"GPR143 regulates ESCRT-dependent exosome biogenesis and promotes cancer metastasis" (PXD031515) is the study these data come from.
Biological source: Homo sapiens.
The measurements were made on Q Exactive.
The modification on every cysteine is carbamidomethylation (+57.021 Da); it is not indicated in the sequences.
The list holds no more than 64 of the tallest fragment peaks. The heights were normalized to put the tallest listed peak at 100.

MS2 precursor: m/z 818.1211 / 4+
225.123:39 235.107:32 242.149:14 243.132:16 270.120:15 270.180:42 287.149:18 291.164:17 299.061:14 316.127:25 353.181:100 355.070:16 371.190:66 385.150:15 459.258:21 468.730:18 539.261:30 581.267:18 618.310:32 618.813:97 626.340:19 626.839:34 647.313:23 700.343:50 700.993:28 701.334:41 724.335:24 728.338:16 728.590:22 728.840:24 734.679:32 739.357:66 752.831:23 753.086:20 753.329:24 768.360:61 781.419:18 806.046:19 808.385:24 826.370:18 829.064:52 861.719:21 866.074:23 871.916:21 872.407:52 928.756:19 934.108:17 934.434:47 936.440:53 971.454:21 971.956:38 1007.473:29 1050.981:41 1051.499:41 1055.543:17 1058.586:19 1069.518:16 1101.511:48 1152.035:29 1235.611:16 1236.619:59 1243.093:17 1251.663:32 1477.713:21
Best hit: EIQWES[+79.9663]LTTSAAEGAHPSPLM[+15.9949]PHENPASGK as its M+1 isotope [strong]; alternatively EIQWESLT[+79.9663]TSAAEGAHPSPLM[+15.9949]PHENPASGK as its M+1 isotope [very weak]
Localization is not certain.
Formula: C137H211N38O51PS; Matched intensity: 54%; Bonds covered: 16 of 29; Species: Homo sapiens; Residues whose order the peaks leave open: E1-I2, W4-E5, A12-E13, G14-H16, P17-S18, P19-M21, P22-E24, P26-A27, S28-K30
Peak annotations for the first candidate:
b3-H2O	353.181
y14++	739.357
b3	371.190
y23+++	768.360
y9	936.440
y17++ M+1	872.407
y22++	1101.511
y21++	1050.981
y21+++ M+1	701.334
y21++ M+1	1051.499
b2-H2O	225.123
y19++	971.956
y22+++	734.679
b4-H2O	539.261
y20++	1007.473
y23++	1152.035
y21+++	700.993
internal WE	316.127
y12++	647.313
y14	1477.713
y5	459.258
y17++	871.916
y25+++	861.719
y24+++	806.046
y9++	468.730
y6++	287.149
y25-H3PO4++	1243.093
y3	291.164
b2	243.132
y22-CH4SO++	1069.518
internal IQ	242.149